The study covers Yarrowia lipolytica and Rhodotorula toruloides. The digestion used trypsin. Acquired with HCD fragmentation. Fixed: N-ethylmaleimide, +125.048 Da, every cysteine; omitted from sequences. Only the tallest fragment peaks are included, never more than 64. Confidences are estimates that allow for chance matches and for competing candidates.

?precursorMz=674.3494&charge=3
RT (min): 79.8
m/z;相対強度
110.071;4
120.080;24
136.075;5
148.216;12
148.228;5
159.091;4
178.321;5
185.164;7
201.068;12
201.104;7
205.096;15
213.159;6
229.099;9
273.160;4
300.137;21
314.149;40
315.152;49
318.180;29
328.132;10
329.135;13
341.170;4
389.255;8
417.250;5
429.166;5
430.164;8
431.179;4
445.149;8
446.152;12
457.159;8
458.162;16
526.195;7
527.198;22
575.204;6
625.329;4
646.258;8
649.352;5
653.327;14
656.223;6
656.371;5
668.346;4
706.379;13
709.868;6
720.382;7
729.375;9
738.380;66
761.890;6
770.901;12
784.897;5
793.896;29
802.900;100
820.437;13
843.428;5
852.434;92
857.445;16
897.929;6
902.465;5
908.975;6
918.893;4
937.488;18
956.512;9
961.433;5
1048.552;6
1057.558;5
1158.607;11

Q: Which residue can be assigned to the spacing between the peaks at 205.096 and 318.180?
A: Between the peaks lies a gap of 113.084, matching leucine or isoleucine (L/I), for which the residue mass is 113.084.

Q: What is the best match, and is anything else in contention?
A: FGIVEGLM[+15.9949]TTVHATTATQK
Estimated probability: 99%
Next best: -

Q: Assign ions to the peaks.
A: imm H = 110.071, imm F = 120.080, internal-IV-CO = 185.164, b2 = 205.096, internal-IV = 213.159, b3 = 318.180, a4 = 389.255, b4 = 417.250, y18+++ = 625.329, y6 = 649.352, y12++ = 653.327, precursor-H2O+++ = 668.346, y14-CH4SO++ = 706.379, y13++ = 709.868, y7 = 720.382, y14-H2O++ = 729.375, y14++ = 738.380, y15-CH4SO++ = 770.901, y15-H2O++ = 793.896, y15++ = 802.900, y16-CH4SO++ = 820.437, y16-H2O++ = 843.428, y16++ = 852.434, y8 = 857.445, y17++ = 908.975, y18++ = 937.488, y9 = 956.512, y10 = 1057.558, y11 = 1158.607